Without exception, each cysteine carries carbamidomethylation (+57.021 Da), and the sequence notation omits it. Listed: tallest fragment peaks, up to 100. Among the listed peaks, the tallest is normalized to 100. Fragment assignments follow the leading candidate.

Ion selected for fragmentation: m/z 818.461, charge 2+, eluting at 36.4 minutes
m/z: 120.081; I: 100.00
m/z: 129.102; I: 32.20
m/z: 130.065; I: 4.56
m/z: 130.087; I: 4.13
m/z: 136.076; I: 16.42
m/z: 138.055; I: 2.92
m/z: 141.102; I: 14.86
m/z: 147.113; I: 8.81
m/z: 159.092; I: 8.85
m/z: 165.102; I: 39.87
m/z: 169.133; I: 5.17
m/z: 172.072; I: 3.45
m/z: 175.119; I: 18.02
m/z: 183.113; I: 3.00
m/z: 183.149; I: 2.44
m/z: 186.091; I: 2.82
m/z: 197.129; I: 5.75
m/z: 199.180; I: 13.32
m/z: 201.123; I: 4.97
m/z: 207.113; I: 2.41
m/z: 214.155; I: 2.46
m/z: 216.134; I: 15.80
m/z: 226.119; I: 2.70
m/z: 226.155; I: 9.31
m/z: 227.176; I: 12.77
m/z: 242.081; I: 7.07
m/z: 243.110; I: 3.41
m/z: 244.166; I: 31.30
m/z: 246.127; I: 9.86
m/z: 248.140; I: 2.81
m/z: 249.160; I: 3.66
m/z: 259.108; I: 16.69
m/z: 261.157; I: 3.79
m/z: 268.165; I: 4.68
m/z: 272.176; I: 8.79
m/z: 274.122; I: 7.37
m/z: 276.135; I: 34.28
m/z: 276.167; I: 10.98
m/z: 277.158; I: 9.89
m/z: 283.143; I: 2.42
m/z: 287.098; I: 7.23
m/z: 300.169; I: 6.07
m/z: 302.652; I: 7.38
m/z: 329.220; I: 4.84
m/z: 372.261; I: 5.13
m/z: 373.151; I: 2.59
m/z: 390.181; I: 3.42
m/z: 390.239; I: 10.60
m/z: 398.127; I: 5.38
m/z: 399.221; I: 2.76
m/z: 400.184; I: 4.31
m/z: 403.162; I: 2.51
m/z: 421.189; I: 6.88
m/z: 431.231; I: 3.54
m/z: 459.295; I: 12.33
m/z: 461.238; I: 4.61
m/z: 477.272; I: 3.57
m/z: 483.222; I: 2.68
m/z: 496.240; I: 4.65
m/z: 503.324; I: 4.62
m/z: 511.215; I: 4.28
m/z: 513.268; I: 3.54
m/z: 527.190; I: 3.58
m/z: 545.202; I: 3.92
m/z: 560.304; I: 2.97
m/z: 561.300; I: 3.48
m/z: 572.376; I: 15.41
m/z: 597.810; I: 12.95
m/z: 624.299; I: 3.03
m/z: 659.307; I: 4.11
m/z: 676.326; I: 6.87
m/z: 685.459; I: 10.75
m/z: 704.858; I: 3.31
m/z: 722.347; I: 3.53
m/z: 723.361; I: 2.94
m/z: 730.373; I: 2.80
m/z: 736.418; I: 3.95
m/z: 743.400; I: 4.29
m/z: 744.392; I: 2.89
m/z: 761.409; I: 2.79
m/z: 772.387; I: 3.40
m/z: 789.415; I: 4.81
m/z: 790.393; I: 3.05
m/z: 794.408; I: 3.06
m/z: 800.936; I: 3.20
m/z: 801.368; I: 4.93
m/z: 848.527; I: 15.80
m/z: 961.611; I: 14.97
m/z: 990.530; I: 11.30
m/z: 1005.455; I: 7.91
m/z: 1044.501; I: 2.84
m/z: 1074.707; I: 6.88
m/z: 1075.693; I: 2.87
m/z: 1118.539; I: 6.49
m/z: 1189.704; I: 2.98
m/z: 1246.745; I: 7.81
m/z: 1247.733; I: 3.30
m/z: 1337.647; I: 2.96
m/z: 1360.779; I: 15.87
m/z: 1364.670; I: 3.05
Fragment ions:
147.113 → y1 +K
244.166 → y2 +P
372.261 → y3 +K
459.295 → y4 +S
572.376 → y5 +I
685.459 → y6 +I
848.527 → y7 +Y
961.611 → y8 +L
1074.707 → y9 +I
1189.704 → y10 +D
1246.745 → y11 +G
1360.779 → y12 +N
276.135 → b2 +FQ
390.181 → b3 +N
129.102 → y1-H2O
130.087 → y1-NH3
226.155 → y2-H2O
736.418 → y13-NH3 2+
259.108 → b2-NH3
373.151 → b3-NH3
545.202 → b5-NH3
248.140 → a2
172.072 → int(NG)
183.113 → int(IS-H2O)
199.180 → int(IL-CO)
201.123 → int(IS)
216.134 → int(SK)
227.176 → int(IL)
243.110 → int(QN)
287.098 → int(NGD)
329.220 → int(ISK)
390.239 → int(ILY)
400.184 → int(NGDI)
477.272 → int(YIIS)
503.324 → int(ILYI)
120.081 → Imm-F
136.076 → Imm-Y
Proposed peptide: FQNGDILYIISKPK 99%
Elemental formula: C77H122N18O21 | Monoisotopic mass: 1634.9032 Da | Share of listed intensity explained: 57% | Bonds covered: 12 of 13 | Protein's organism: Echinococcus multilocularis

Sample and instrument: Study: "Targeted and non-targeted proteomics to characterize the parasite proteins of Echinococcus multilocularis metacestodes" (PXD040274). Derived from Echinococcus multilocularis. Experimental condition: material: metacestode vesicle tissue; method: nanoLC C18, Q Exactive, data-dependent label-free. The proteins were cleaved with trypsin. The fragmentation method was HCD.